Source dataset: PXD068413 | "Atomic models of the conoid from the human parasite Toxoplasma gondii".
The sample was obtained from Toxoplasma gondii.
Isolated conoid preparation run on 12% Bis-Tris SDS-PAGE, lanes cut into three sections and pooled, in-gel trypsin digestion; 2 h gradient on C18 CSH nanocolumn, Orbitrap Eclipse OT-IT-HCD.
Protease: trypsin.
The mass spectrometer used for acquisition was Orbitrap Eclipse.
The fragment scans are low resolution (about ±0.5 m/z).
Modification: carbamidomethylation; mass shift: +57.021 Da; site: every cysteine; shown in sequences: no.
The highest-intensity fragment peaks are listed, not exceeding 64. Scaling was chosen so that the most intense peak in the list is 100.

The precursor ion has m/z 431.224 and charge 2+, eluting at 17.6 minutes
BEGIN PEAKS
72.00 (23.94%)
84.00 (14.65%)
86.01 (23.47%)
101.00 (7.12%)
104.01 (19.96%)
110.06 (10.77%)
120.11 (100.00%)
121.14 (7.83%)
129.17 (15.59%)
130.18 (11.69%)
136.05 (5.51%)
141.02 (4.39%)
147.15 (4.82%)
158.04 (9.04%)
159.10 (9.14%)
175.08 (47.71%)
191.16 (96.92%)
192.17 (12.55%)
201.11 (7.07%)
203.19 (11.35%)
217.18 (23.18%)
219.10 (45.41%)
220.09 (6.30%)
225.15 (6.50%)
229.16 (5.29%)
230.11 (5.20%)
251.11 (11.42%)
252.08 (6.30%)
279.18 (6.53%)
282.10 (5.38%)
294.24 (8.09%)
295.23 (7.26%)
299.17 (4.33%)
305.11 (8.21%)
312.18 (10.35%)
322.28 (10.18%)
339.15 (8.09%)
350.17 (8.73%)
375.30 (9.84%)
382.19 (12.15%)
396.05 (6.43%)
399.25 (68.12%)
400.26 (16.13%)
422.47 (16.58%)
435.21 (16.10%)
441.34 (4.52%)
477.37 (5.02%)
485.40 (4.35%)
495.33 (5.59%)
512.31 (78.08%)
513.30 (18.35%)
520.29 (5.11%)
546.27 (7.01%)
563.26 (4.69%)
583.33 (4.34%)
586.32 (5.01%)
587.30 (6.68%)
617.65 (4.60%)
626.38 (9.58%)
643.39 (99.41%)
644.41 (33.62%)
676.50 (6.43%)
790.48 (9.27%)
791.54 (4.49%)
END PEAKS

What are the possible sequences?
AFMISHR - 0.99

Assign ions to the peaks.
immonium L/I = 86.01, immonium M = 104.01, immonium H = 110.06, immonium F = 120.11, y1-17 = 158.04, y1 = 175.08, a2 = 191.16, b2-18 = 201.11, b2 = 219.10, y2-18 = 294.24, y2 = 312.18, y5^2 or a3 = 322.28, b3 = 350.17, y3-17 = 382.19, y3 = 399.25, y3+i = 400.26, p-18^2 = 422.47, a4 = 435.21, y4-17 = 495.33, y4 = 512.31, y4+i = 513.30, y5 = 643.39, y5+i = 644.41, y6 = 790.48, y6+i = 791.54